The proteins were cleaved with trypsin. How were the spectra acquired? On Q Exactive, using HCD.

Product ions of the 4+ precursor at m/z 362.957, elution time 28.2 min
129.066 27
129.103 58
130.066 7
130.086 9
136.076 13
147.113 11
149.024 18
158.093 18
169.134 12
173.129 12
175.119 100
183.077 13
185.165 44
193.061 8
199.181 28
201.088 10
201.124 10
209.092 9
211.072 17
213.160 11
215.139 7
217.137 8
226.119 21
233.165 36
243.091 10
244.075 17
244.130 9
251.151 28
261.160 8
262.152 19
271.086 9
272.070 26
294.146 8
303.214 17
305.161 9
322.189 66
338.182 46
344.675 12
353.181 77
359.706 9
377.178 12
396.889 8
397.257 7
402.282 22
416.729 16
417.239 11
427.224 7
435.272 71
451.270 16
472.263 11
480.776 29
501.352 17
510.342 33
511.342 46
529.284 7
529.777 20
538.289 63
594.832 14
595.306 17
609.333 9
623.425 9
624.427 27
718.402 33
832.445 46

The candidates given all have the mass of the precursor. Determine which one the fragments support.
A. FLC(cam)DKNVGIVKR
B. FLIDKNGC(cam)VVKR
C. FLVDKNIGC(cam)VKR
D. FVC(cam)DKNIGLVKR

The peptide is FLIDKNGC(cam)VVKR (B). Compare the matched b and y ions: 6 for A, 13 for B, 6 for C and 3 for D.

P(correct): 99%
Ion assignments: y1-NH3 at 158.093; y1 at 175.119; a2 at 233.165; b2 at 261.160; y2 at 303.214; y6^2+ at 359.706; y10^3+ at 396.889; y3 at 402.282; y7^2+ at 416.729; y8-NH3^2+ at 472.263; y8^2+ at 480.776; y4 at 501.352; y9-H2O^2+ at 529.284; y9-NH3^2+ at 529.777; y9^2+ at 538.289; y10^2+ at 594.832; y6 at 718.402; y7 at 832.445